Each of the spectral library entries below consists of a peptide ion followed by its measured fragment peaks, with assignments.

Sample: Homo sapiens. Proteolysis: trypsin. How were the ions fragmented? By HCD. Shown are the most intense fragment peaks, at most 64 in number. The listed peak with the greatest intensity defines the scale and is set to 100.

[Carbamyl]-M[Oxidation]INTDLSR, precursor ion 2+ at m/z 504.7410
127.050 9
129.102 4
158.092 4 y1-NH3
163.053 16 a1
169.133 4
174.021 4
175.118 19 y1
191.048 100 b1
195.112 20
201.122 2 int. LS
212.139 2
216.097 5 int. NT
228.134 6 int. IN
233.131 11
240.134 4 b2-CH4SO
241.100 2
245.124 6 y2-NH3
259.110 87
262.150 24 y2
287.104 4
304.132 5 b2
321.663 2
331.123 3 int. NTD
344.666 2 y6-NH3^2+
356.126 26
357.222 3 y3-H2O
358.207 3 y3-NH3
375.234 59 y3
401.148 9 b3-NH3
414.713 3
432.714 2
444.208 4 int. INTD
446.711 5
451.239 3
455.224 4 b4-CH4SO
455.716 6
464.713 4
472.742 3 precursor-CH4SO^2+
473.238 4 y4-NH3
478.710 3
487.715 5
490.260 30 y4
502.195 3 b4-NH3
516.238 5
536.181 5
547.282 2
573.297 8 y5-H2O
574.290 3
591.308 67 y5
600.197 4
642.318 5
670.319 10
671.308 4
687.340 17 y6-H2O
688.325 44 y6-NH3
692.329 3
705.350 82 y6
715.341 2
716.321 2
800.423 6 y7-H2O
801.410 9 y7-NH3
818.434 96 y7
828.418 5
829.409 3
Match probability: 99%

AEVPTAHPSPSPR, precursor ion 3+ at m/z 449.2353
110.061 2
110.072 17 imm(H)
126.056 5
129.103 7
138.056 10
144.066 6
149.024 6
149.046 5
150.046 2
151.043 3
155.083 17
162.103 7
173.093 41 a2
175.120 4 y1
181.097 4
181.110 4 int. AH-CO
184.061 2
185.093 6 int. PS
186.077 3
190.099 5
201.088 67 b2
209.105 8 int. AH
212.141 2
235.121 6 int. HP
237.136 7
252.136 5
255.145 5 y2-NH3
274.187 4
292.142 2
300.158 2 b3
319.202 2
320.137 8
326.988 2
327.988 2
338.148 6
342.020 5
343.018 12
344.019 21
345.015 13
360.031 6
361.029 17
362.030 27
363.027 11
379.211 10
389.196 4
407.206 15 int. PTAH
456.260 17 y4
478.278 2
492.261 2
505.306 3
506.277 2
510.272 2
523.773 8 y10^2+
543.293 7 y5
606.349 2
610.340 4
622.335 6 y6-H2O
623.328 5
640.345 100 y6
663.387 2
777.412 7 y7
778.394 2
805.830 2
848.447 2 y8
Match probability: 99%

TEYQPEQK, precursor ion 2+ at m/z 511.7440
111.045 6
122.082 13
129.055 8
129.103 3 y1-H2O
130.086 2 y1-NH3
136.076 20 imm(Y)
140.071 10
147.066 5
147.113 3 y1
158.081 2
159.077 3
168.066 10
170.045 3
175.119 3
181.098 8
185.093 9
187.072 2
199.072 3
203.103 63 a2
213.087 3 b2-H2O
227.068 4
227.103 5 int. PE
231.098 50 b2
240.135 3
245.077 3
246.157 4
247.108 2
257.162 7 y2-H2O
258.145 11 y2-NH3
270.109 2
275.103 5
275.172 14 y2
292.130 17 int. YQ
298.104 8
311.259 3
313.026 2
316.115 2
355.162 16 int. QPE
373.172 2
376.152 3 b3-H2O
386.204 5 y3-H2O
394.162 5 b3
403.162 3
404.216 3 y3
409.220 5
411.189 2
450.937 3
483.264 3
484.244 5 y4-NH3
501.268 100 y4
523.264 9
611.316 8 y5-H2O
612.302 18 y5-NH3
620.282 5
629.332 4 y5
637.307 20
648.273 2
691.316 2
708.345 11
757.353 2
779.379 9
792.391 46 y6
894.413 2
921.436 5 y7
Match probability: 99%

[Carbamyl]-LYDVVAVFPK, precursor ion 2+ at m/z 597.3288
120.081 37 imm(F)
129.102 100 a1
130.086 19 y1-NH3
136.075 85 imm(Y)
136.085 5
147.112 36 y1
157.097 60 b1
157.133 10
171.112 12 int. VA
173.129 15
175.118 10
197.128 9
200.139 9
201.123 20
213.111 9
214.118 13
215.103 5 int. DV
215.139 5
217.134 5
218.149 35
226.155 12 y2-H2O
227.103 5
228.134 13
229.117 5
234.145 5
243.133 5
244.165 90 y2
249.159 28
268.166 8
270.181 14 int. VVA
277.154 9
279.097 14 int. YD
311.171 22
314.171 10 int. DVV
320.160 6 b2
333.176 15
335.158 13
378.166 10 int. YDV
385.207 25 int. DVVA
391.232 60 y3
392.180 28
392.230 6
409.195 9
417.246 10 int. VAVF
433.207 6
435.186 39 b3
480.243 15
484.276 23
490.305 5 y4
534.255 18 b4
548.270 9
561.351 26
562.339 9
579.286 71
611.286 10
633.325 12 b5
647.336 9
650.752 5
660.406 61 y6
661.422 8
722.314 12
759.479 18 y7
874.505 45 y8
1037.565 32 y9
Match probability: 99%